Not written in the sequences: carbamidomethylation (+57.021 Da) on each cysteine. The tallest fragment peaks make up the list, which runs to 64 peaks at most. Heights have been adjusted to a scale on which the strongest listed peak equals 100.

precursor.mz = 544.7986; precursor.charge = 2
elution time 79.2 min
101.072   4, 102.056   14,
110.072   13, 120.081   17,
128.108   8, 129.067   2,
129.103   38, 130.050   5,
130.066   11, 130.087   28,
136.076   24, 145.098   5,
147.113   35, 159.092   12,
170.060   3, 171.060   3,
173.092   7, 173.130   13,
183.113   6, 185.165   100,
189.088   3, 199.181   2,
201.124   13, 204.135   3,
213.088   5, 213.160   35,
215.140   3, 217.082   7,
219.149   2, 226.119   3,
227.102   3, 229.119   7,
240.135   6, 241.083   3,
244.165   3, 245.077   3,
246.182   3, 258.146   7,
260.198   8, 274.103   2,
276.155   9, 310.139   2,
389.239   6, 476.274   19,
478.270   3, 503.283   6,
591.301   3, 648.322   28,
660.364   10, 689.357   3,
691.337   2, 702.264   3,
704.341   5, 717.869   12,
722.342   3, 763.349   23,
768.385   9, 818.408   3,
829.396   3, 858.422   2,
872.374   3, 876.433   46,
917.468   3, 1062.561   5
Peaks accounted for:
147.113,y1
276.155,y2
389.239,y3
476.274,y4
591.301,y5
648.322,y6
763.349,y7
876.433,y8
213.160,b2
129.103,y1-18
130.087,y1-17
258.146,y2-18
858.422,y8-18
185.165,a2
173.130,int(SL-28)
183.113,int(SL-18)
201.124,int(SL)
229.119,int(LD)
102.056,Imm-E
Proposed peptides:
  VILDGN(deam)SLEK: confident
Formula: C47H81N11O18; Calculated monoisotopic mass: 1087.5761 Da; Matched intensity: 63%; Residues the ladder does not order: V1-I2

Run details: The sample was taken from Homo sapiens. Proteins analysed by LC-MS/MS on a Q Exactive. The sample: method: Q Exactive, LC-MS/MS. Proteins were subjected to digestion with trypsin. Fragmentation technique: HCD.